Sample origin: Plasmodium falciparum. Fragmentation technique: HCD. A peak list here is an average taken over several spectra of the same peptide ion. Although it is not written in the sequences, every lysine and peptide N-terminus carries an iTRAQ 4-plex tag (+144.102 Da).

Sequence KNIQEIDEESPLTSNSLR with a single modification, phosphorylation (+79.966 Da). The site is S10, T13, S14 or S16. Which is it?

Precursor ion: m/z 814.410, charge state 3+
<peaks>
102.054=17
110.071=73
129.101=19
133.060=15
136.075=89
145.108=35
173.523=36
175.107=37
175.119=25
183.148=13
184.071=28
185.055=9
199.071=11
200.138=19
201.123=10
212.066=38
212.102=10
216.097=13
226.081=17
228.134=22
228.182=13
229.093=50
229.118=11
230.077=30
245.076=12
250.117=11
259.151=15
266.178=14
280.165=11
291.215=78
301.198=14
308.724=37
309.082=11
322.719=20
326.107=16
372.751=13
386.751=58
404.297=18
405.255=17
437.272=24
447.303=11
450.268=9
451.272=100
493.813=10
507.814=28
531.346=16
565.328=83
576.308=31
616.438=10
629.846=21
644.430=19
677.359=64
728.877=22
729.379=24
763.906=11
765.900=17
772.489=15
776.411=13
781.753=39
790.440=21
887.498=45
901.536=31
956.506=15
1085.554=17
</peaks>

The modification is placed on S10, which gives KNIQEIDEES[+79.9663]PLTSNSLR. On the basis of y6 at 677.359, y7 at 790.440 and y8 at 887.498, the site that fits is S10, not T13. S10 fits y5 at 576.308, y6 at 677.359 and y8 at 887.498; the alternative, S14, fails to. The fragment evidence, y5 at 576.308, y6 at 677.359 and y8 at 887.498, agrees with S10 but not with S16.

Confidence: 99%
What each peak is: 102.054 (Imm-E), 145.108 (cleaved tag), 175.119 (y1), 200.138 (internal NI-CO), 201.123 (internal SL), 228.134 (internal NI), 229.118 (internal ID), 245.076 (internal DE), 266.178 (b2(2+)), 322.719 (b3(2+)), 386.751 (b4(2+)), 451.272 (b5(2+)), 507.814 (b6(2+)), 531.346 (b2), 565.328 (b7(2+)), 576.308 (y5), 616.438 (a3), 629.846 (b8(2+)), 644.430 (b3), 677.359 (y6), 728.877 (b10-H3PO4(2+)), 729.379 (b10-H3PO4(2+) isotope), 772.489 (b4), 781.753 (precursor-H3PO4(3+)), 790.440 (y7), 887.498 (y8), 901.536 (b5), 956.506 (y9-H3PO4), 1085.554 (y10-H3PO4)